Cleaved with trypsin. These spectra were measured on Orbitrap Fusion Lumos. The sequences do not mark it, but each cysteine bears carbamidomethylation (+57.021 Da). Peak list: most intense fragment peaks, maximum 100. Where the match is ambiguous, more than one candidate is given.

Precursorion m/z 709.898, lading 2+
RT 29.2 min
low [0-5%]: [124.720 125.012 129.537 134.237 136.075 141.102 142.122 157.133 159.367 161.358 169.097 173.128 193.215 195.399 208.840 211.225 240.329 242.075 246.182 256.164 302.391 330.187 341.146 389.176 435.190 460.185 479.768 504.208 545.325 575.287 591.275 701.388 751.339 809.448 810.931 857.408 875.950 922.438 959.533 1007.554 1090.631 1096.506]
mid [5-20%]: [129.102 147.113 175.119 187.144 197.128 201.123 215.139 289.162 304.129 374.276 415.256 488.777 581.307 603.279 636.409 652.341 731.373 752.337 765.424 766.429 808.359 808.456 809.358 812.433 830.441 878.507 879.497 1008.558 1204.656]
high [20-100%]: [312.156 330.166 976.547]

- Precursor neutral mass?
  M = (m/z − 1.00728) × 2 = 1417.781 Da.

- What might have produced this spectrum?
  1. LTDIPAGDYVKVK | very strong

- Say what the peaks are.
  y1-H2O (129.102), imm. Y (136.075), int PA-CO (141.102), y1 (147.113), int PA (169.097), a2 (187.144), b2-H2O (197.128), b2 (215.139), y2 (246.182), b3-H2O (312.156), b3 (330.166), int PAGD (341.146), y3 (374.276), int GDYV (435.190), y9-H2O^2+ (479.768), y9^2+ (488.777), int PAGDY (504.208), y10^2+ (545.325), int PAGDYV (603.279), y5 (636.409), precursor-NH3^2+ (701.388), y7 (808.456), y8 (879.497), y9 (976.547), y11 (1204.656)

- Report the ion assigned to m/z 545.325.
  The identity of the m/z 545.325 peak is y10^2+: the last 10 residues (IPAGDYVKVK), charge 2+.

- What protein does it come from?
  Hypothetical lipoprotein (Fjoh_5006, A5F9W8), residues 108 to 120.

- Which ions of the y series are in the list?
  y1, y2, y3, y5, y7, y8, y9, y10 and y11.